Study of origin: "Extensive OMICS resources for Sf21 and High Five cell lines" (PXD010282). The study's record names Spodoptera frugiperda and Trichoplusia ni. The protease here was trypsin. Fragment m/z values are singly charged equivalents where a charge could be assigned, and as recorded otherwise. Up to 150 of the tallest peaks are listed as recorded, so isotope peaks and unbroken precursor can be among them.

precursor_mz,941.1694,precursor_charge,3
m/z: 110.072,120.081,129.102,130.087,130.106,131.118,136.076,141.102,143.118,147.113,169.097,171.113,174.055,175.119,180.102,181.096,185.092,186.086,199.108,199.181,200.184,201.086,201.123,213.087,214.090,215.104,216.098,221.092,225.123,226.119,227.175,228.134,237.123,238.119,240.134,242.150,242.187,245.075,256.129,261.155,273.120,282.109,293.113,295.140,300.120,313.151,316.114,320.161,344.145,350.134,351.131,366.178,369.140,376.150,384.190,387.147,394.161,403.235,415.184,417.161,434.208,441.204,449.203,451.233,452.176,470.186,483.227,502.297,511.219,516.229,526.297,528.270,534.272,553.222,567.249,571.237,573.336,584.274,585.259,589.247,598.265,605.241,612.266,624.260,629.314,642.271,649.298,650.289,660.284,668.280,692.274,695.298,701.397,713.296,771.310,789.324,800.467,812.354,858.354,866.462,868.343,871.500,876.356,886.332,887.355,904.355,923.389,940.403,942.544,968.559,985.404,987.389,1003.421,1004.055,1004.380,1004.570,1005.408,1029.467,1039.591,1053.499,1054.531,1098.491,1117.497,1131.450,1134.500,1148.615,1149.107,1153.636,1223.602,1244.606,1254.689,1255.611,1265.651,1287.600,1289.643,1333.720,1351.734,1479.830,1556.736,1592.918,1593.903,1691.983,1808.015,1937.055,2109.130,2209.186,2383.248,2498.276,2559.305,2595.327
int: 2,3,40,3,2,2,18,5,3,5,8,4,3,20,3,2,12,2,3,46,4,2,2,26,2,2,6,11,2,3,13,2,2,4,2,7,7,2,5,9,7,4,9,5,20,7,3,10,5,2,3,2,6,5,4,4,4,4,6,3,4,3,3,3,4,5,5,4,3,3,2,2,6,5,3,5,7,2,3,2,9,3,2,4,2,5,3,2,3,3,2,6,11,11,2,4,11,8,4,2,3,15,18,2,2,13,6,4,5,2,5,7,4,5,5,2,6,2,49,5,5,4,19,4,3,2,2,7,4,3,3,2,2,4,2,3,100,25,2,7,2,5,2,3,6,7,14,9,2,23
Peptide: LLPDSSTTAEDVLKPTNPAAVQAVLDR
Certainty: very high, 99%
Could also be: none in contention
Modifications: none
Monoisotopic mass: 2820.4869 Da
Precursor error: -0.2 ppm
Share of listed intensity explained: 55%
Backbone bonds with an ion: 20 of 26
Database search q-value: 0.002
Neutral mass: 2820.486 Da
Residues whose order the peaks leave open: A9-D11, P18-A19, L25-D26
Explained peaks: y1 at 175.119; y3 at 403.235; y4 at 502.297; y5 at 573.336; y6 at 701.397; y7 at 800.467; y8 at 871.500; y10 at 1039.591; y11 at 1153.636; y12 at 1254.689; y13 at 1351.734; y14 at 1479.830; y15 at 1592.918; y16 at 1691.983; y19++ at 1004.055; y21 at 2209.186; y22++ at 1148.615; y23 at 2383.248; y24 at 2498.276; y25 at 2595.327; b2 at 227.175; y2-NH3 at 273.120; y13-H2O at 1333.720; a2 at 199.181; int(PA-CO) at 141.102; int(AV-CO) at 143.118; int(PA) at 169.097; int(AV) at 171.113; int(PT-H2O) at 181.096; int(PD-CO) at 185.092; int(PT) at 199.108; int(AE) at 201.086; int(PD) at 213.087; int(DV) at 215.104; int(TN) at 216.098; int(VQ) at 228.134; int(PAA) at 240.134; int(AAV) at 242.150; int(LK) at 242.187; int(ED) at 245.075; int(PDS-H2O) at 282.109; int(PTN-H2O) at 295.140; int(PDS) at 300.120; int(PTN) at 313.151; int(AED) at 316.114; int(EDV) at 344.145; int(TNPA) at 384.190; int(AEDV) at 415.184; int(TAED) at 417.161; int(PDSSTT) at 589.247; a2 M+1 at 200.184; int(PD) M+1 at 214.090; y22++ M+1 at 1149.107